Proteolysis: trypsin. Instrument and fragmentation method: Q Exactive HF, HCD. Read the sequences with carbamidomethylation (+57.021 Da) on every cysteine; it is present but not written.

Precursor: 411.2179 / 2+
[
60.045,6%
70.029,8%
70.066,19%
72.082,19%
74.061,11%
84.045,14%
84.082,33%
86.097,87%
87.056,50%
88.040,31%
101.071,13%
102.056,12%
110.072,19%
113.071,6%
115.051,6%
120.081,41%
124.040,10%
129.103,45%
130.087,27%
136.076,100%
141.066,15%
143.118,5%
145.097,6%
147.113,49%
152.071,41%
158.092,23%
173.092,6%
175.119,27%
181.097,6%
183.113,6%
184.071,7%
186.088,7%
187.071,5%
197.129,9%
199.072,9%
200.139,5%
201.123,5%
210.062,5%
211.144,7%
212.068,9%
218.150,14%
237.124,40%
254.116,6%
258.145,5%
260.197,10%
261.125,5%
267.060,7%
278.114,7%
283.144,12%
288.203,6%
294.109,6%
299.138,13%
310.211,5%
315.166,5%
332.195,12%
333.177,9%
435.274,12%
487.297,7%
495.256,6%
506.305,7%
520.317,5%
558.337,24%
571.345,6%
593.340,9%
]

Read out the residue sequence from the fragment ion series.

The uncharged mass of the precursor at m/z 411.2179 (2+) is 820.421 Da.

Starting from water plus a proton (19.018), the y series reads from the C-terminus:
y1 175.119: +156.101 = R
y2 288.203: +113.084 = L/I
y3 435.274: +147.071 = F
y4 506.305: +71.031 = A
y5 593.340: +87.035 = S
End of the y ladder to MH+: 228.09 = a gap (could be M + P, or N + N, in either order)

Sequence with mass gaps: <gap 228.09>SAFLR. L = Leu or Ile.

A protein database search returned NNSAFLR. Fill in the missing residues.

228.09 Da is NN, whose residues add up to 228.086.
Whole peptide: calculated 820.419 Da, measured 820.421.

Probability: 98%
Explained peaks:
86.097 immonium L/I
87.056 a1
120.081 immonium F
175.119 y1
158.092 y1-NH3
332.195 AFL internal
435.274 y3
212.068 b2-NH3
593.340 y5
506.305 y4
60.045 immonium S
288.203 y2